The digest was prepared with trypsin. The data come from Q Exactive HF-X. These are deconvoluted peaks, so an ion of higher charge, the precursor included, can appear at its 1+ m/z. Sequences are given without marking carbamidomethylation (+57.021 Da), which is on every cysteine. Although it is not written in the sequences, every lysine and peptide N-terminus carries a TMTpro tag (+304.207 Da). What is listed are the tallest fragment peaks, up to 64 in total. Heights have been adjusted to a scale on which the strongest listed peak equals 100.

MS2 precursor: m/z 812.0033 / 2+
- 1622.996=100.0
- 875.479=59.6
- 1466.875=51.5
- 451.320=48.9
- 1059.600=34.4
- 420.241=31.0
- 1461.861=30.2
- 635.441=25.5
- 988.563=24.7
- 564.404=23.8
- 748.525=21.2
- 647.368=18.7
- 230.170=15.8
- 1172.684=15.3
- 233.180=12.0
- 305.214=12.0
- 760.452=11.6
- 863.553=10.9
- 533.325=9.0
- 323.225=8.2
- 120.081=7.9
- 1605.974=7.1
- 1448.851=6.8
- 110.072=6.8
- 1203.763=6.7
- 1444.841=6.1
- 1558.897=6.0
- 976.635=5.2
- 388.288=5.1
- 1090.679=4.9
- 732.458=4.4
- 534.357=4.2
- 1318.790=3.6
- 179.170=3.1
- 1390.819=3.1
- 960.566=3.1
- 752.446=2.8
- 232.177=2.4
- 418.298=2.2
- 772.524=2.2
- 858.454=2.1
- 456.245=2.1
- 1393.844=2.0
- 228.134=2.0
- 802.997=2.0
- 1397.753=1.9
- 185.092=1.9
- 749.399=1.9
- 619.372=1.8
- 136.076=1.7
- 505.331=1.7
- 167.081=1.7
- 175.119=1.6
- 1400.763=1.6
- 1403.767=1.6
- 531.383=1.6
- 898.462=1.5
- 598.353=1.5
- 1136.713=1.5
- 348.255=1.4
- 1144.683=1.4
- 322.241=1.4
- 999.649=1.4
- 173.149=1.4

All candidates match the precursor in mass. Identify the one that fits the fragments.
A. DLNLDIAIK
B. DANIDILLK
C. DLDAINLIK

The peptide is DLNLDIAIK (A). b and y ions matched to peaks: 16 for A, 6 for B and 8 for C.

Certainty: secure
Interpreted peaks: 228.134 internal LN | 305.214 intact tag | 420.241 b1 | 451.320 y1 | 456.245 internal LNLD | 505.331 a2 | 533.325 b2 | 564.404 y2 | 619.372 a3 | 635.441 y3 | 647.368 b3 | 732.458 a4 | 748.525 y4 | 760.452 b4 | 802.997 parent-18(2+) | 858.454 b5-17 | 863.553 y5 | 875.479 b5 | 960.566 a6 | 976.635 y6 | 988.563 b6 | 1059.600 b7 | 1090.679 y7 | 1144.683 a8 | 1172.684 b8 | 1203.763 y8 | 1622.996 parent